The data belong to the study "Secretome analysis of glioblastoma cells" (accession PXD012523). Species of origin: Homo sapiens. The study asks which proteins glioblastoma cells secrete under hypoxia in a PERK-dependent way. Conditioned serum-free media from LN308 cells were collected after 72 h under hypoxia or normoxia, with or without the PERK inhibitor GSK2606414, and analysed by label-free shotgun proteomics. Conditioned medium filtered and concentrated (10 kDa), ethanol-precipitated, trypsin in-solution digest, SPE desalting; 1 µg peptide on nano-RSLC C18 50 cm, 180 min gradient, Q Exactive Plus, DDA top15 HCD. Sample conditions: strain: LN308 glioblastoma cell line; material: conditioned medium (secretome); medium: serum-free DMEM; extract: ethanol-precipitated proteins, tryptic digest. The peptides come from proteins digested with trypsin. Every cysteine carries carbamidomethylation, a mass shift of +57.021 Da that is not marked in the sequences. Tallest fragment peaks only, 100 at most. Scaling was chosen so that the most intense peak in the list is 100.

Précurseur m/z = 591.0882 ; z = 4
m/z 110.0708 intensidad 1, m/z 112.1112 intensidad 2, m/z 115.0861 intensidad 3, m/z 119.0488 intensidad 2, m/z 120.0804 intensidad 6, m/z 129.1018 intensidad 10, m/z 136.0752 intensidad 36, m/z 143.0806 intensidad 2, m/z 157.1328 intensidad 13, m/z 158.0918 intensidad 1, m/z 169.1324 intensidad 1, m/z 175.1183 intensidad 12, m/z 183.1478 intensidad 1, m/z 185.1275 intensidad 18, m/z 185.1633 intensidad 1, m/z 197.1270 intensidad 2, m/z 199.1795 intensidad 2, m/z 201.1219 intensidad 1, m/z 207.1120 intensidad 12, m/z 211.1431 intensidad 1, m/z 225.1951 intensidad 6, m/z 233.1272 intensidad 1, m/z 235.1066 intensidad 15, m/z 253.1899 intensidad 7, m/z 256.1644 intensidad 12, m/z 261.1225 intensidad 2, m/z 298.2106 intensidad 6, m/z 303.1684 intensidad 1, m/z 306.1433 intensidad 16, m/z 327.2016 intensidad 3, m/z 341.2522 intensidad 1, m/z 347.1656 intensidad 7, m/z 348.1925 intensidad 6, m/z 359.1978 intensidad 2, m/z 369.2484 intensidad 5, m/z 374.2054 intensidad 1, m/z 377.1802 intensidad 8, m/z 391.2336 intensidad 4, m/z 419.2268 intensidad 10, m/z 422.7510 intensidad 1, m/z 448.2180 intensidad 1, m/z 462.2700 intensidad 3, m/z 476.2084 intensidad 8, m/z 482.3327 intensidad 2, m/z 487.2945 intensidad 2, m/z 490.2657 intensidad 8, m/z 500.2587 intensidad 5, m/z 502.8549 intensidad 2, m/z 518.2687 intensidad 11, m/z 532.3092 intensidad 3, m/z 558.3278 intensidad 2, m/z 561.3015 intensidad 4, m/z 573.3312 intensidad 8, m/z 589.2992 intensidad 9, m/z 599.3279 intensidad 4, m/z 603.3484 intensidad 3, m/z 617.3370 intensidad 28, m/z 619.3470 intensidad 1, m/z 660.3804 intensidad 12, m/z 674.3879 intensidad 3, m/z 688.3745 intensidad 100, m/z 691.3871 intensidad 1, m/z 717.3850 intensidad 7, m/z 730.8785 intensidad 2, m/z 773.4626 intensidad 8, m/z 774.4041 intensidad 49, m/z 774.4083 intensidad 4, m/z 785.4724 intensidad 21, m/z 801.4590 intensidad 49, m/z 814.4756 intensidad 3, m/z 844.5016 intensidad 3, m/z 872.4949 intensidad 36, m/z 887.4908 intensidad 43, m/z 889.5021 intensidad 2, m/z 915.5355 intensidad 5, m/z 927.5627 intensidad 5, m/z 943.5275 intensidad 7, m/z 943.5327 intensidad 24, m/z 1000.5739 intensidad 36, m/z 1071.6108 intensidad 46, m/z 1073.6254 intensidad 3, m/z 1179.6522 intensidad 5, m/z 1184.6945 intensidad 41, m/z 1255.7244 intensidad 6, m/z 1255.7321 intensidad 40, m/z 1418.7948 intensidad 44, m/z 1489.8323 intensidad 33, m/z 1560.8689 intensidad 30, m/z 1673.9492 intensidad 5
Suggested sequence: RPYTVAIAAYALALLGKLEGDR, probability 0.99
Modifications: none
Calculated monoisotopic mass: 2360.3216 Da
Error: +0.9 ppm
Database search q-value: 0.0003
Source protein: Complement C3 (C3, Q2UVX4)
Measured neutral mass: 2360.324 Da
Stretches of unproven order: R1-T4, K17-L18, G20-D21
Fragment assignments:
- 115.0861: internal-AA-CO
- 136.0752: imm(Y)
- 143.0806: internal-AA
- 157.1328: internal-AI-CO
- 158.0918: y1-NH3+
- 175.1183: y1+
- 185.1275: internal-AI
- 201.1219: internal-TV
- 207.1120: internal-AY-CO
- 233.1272: internal-PY-CO
- 235.1066: internal-AY
- 256.1644: internal-AIA
- 261.1225: internal-PY
- 298.2106: internal-LAL
- 306.1433: internal-AAY
- 327.2016: internal-AIAA
- 347.1656: y3+
- 348.1925: internal-YAL
- 359.1978: y6++
- 369.2484: internal-ALAL
- 377.1802: internal-AAYA
- 419.2268: internal-IAAY
- 476.2084: y4+
- 500.2587: b4-H2O+
- 518.2687: b4+
- 599.3279: b5-H2O+
- 617.3370: b5+
- 660.3804: a6+
- 688.3745: b6+
- 717.3850: y6+
- 773.4626: a7+
- 774.4083: y7+
- 801.4590: b7+
- 844.5016: a8+
- 872.4949: b8+
- 887.4908: y8+
- 915.5355: a9+
- 943.5327: b9+
- 1000.5739: y9+
- 1071.6108: y10+
- 1184.6945: y11+
- 1255.7321: y12+
- 1418.7948: y13+
- 1489.8323: y14+
- 1560.8689: y15+
- 1673.9492: y16+